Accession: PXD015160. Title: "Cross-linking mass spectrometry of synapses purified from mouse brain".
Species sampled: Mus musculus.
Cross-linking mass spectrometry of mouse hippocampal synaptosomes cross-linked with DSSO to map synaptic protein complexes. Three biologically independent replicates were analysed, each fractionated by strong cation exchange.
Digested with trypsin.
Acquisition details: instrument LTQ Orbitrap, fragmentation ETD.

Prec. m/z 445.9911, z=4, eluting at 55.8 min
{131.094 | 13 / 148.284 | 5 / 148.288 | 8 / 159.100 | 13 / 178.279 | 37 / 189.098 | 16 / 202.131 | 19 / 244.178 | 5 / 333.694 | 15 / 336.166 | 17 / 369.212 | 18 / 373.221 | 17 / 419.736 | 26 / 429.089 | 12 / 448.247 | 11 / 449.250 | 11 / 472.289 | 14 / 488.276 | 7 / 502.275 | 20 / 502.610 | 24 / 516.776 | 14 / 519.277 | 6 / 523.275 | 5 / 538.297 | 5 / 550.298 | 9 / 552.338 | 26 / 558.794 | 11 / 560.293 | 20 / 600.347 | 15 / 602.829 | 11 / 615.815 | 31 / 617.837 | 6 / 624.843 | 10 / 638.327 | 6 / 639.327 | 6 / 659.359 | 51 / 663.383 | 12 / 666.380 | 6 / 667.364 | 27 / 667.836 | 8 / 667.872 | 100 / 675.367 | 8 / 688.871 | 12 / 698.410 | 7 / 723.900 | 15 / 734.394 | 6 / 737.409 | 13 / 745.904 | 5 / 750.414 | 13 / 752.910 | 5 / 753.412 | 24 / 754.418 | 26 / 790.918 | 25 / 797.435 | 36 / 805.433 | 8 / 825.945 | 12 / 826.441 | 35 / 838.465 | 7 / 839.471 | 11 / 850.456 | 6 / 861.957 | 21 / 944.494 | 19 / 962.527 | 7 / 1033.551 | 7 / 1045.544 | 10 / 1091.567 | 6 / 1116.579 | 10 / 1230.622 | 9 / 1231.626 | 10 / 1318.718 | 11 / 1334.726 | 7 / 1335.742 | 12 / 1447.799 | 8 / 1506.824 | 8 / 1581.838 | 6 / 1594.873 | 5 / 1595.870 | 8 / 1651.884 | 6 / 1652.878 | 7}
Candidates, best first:
* NGFLTISHGTANRPPAK (near certain, 99%)
Chemical formula: C78H125N25O23
Error: -1.5 ppm
Explained intensity: 49%
Backbone bonds with an ion: 14 of 16
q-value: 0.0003
Protein: Arf-GAP with SH3 domain, ANK repeat and PH domain-containing protein 2 (Asap2, Q7SIG6)
Protein positions: 335-351
Organism: Mus musculus
Stretches of unproven order: R13-P15
Assignments: 131.094: z1 | 189.098: c2 | 202.131: z2 | 333.694: z6²⁺ | 336.166: c3 | 369.212: z7²⁺ | 419.736: z8²⁺ | 448.247: z9²⁺ | 449.250: c4 | 516.776: z10²⁺ | 523.275: c10²⁺ | 550.298: c5 | 552.338: z5 | 558.794: c11²⁺ | 560.293: z11²⁺ | 615.815: c12²⁺ | 663.383: c6 | 666.380: z6 | 667.364: z13²⁺ | 723.900: z14²⁺ | 750.414: c7 | 790.918: c15²⁺ | 797.435: z15²⁺ | 825.945: z16²⁺ | 826.441: c16²⁺ | 838.465: z8 | 839.471: z8+H | 944.494: c9 | 1033.551: z10+H | 1045.544: c10 | 1116.579: c11 | 1230.622: c12 | 1231.626: c12 13C | 1447.799: z14+H | 1594.873: z15+H | 1595.870: z15+H 13C | 1651.884: z16+H | 1652.878: z16+H 13C